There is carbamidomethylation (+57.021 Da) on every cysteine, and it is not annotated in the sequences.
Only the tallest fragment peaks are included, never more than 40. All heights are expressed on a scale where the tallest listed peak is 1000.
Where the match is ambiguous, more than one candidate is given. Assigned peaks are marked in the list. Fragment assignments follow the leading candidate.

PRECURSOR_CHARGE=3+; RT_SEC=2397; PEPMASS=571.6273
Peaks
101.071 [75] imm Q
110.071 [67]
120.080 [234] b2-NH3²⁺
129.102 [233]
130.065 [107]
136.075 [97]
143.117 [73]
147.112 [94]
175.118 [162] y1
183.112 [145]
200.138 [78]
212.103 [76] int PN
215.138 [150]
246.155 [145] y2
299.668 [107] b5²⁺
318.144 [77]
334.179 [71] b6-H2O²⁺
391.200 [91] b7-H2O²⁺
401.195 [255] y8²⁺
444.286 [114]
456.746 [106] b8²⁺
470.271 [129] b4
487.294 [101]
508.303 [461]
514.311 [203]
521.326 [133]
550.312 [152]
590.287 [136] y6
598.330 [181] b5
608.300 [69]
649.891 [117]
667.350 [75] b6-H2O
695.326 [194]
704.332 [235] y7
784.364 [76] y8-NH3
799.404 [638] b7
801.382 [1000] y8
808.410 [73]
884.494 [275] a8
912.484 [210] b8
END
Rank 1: RVDVQSNIPNGSAEAR (99%)
Error: -0.1 ppm; Explained intensity: 61%; Bond coverage: 8 of 15; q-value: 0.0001

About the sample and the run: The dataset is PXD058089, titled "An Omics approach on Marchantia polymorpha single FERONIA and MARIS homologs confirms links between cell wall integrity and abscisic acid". In terms of species, the sample is from Marchantia polymorpha. Sample details: run type: fraction series; material: thallus with rhizoids; pooled conditions: Tak-1, Tak-2, Mpfer-1, Mpmri-1; extract: strong cation exchange fractionation; fraction: SCX fraction 7. Proteins were digested with trypsin. MS instrument: Q Exactive Plus | fragmentation: HCD.